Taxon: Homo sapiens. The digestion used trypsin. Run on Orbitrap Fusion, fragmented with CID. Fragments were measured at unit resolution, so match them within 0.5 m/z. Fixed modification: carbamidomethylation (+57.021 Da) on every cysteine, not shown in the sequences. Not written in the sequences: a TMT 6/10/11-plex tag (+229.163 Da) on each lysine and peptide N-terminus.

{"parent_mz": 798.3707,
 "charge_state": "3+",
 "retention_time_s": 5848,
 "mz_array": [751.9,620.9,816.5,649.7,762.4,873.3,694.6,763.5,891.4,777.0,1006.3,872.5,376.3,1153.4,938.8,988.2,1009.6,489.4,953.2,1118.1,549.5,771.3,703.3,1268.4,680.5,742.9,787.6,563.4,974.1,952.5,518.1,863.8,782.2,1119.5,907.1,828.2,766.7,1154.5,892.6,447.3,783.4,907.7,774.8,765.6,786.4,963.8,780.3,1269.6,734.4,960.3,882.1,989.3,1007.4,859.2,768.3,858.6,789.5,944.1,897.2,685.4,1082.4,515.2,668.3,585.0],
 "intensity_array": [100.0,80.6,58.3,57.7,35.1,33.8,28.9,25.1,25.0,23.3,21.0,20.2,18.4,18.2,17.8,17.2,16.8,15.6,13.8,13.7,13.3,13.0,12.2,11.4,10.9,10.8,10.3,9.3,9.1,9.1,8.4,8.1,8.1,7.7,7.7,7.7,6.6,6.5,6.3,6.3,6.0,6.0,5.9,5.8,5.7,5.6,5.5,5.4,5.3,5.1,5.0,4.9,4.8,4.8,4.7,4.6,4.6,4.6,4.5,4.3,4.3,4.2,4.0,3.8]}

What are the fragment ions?
- y1 +K, 376.3
- y2 +L, 489.4
- y4 +LC, 762.4
- y5 +E, 891.4
- y6 +D, 1006.3
- y7 +F, 1153.4
- y8 +D, 1268.4
- y9²⁺ +H, 703.3
- y12²⁺ +SCC, 907.1
- b4, 668.3
- b5 +C, 828.2
- b6 +C, 988.2
- b7²⁺ +H, 563.4
- b8²⁺ +D, 620.9
- b10²⁺ +FD, 751.9
- b11²⁺ +E, 816.5
- b13²⁺ +LC, 953.2
- b14²⁺ +L, 1009.6
- b10-H2O²⁺, 742.9
- a6, 960.3
- b9²⁺ or y9-H2O²⁺, 694.6
- b12-H2O²⁺ or y11²⁺, 863.8
- b12²⁺ or y5-H2O, 873.3
- y6 isotope, 1007.4
- y7 isotope, 1154.5

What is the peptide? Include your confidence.
SYTSCCHDFDELCLK
How sure: almost certain, 99%
Not ruled out: none in contention

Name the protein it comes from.
Autotaxin (ENPP2, Q13822), residues 82 to 96.